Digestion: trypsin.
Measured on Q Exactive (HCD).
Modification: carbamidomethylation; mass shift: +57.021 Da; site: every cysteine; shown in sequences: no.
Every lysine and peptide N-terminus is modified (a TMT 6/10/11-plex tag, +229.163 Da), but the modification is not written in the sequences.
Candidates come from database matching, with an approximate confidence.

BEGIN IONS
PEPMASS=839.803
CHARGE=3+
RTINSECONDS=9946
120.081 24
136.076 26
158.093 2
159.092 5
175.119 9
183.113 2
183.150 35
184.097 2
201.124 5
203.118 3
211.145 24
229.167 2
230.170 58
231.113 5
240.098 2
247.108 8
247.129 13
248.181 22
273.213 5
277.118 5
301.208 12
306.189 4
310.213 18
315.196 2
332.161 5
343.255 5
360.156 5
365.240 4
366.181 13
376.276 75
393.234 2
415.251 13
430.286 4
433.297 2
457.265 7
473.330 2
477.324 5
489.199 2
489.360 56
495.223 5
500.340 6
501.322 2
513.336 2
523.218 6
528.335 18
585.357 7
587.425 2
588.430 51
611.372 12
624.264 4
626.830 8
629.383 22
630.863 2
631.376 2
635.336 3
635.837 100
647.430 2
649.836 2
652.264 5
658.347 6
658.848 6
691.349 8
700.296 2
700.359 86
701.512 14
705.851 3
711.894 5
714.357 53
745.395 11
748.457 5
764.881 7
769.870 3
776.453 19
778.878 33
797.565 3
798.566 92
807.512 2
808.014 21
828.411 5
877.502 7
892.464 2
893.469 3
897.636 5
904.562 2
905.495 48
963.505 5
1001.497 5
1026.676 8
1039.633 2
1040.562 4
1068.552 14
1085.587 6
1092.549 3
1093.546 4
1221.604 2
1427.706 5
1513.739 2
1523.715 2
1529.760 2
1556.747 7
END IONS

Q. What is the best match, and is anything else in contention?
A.
#1 ANITFEYM(+15.99)FEEVPIVIK - 0.90

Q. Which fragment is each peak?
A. immonium F (120.08) | immonium Y (136.08) | PI-CO internal (183.15) | PI internal (211.15) | intact tag (230.17) | a1 (273.21) | FE internal (277.12) | b1 (301.21) | VPI internal (310.21) | y1 (376.28) | b2 (415.25) | y2 (489.36) | a3 (500.34) | b3 (528.34) | y3 (588.43) | b4-H2O (611.37) | b4 (629.38) | y4 (701.51) | a5 (748.46) | b5 (776.45) | y5 (798.57) | a6 (877.50) | y6 (897.64) | b6 (905.50) | y7 (1026.68) | a7 (1040.56) | b7 (1068.55) | b10-CH4SO (1427.71) | b11-CH4SO (1556.75)

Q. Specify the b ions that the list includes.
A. b1, b2, b3, b4, b5, b6 and b7.

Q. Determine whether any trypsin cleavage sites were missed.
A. There are none.